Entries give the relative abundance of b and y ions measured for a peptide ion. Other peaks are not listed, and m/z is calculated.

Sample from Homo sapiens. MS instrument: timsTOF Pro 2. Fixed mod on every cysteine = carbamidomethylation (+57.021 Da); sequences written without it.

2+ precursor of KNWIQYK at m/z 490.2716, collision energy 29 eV
310.176; 46 y2
429.224; 24 b3
438.235; 9 y3
542.309; 75 b4
551.319; 42 y4
670.367; 53 b5
737.398; 69 y5
833.430; 24 b6
851.441; 100 y6

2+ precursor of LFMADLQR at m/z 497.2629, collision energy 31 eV
261.160; 5 b2
303.178; 13 y2
416.262; 33 y3
531.289; 28 y4
602.326; 47 y5
691.348; 7 b6
733.366; 100 y6
880.435; 43 y7

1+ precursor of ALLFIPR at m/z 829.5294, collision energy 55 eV
272.172; 43 y2
298.213; 100 b3
385.256; 25 y3
445.281; 55 b4
532.324; 32 y4
558.365; 46 b5
645.408; 50 y5
655.418; 10 b6
758.492; 29 y6

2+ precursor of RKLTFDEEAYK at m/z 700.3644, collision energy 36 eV
310.176; 39 y2
381.213; 70 y3
499.335; 100 b4
510.256; 39 y4
639.298; 43 y5
761.430; 57 b6
890.473; 79 b7
1002.441; 33 y8
1019.516; 49 b8
1090.553; 36 b9
1243.620; 27 y10
1253.616; 24 b10

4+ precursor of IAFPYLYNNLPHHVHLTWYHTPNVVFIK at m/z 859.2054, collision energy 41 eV
332.197; 21 b3
407.265; 41 y3
506.334; 21 y4
527.806; 100 y9++
592.313; 17 b5
705.397; 31 b6
752.901; 27 y12++
809.443; 33 y13++
816.498; 41 y7
868.460; 9 b7
877.972; 27 y14++
917.545; 27 y8
927.507; 19 y15++
965.510; 40 b16++
982.503; 19 b8
996.036; 27 y16++
1054.604; 17 y9
1096.546; 41 b9
1113.092; 21 y18++
1365.209; 32 y22++
1421.751; 31 y23++

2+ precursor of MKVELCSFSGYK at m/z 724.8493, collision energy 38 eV
359.211; 52 b3
454.230; 100 y4
488.254; 38 b4
601.298; 45 y5
601.338; 22 b5
688.330; 42 y6
761.368; 81 b6
848.361; 64 y7
961.445; 43 y8
1090.487; 72 y9
1139.522; 33 b10
1189.556; 48 y10
1317.651; 40 y11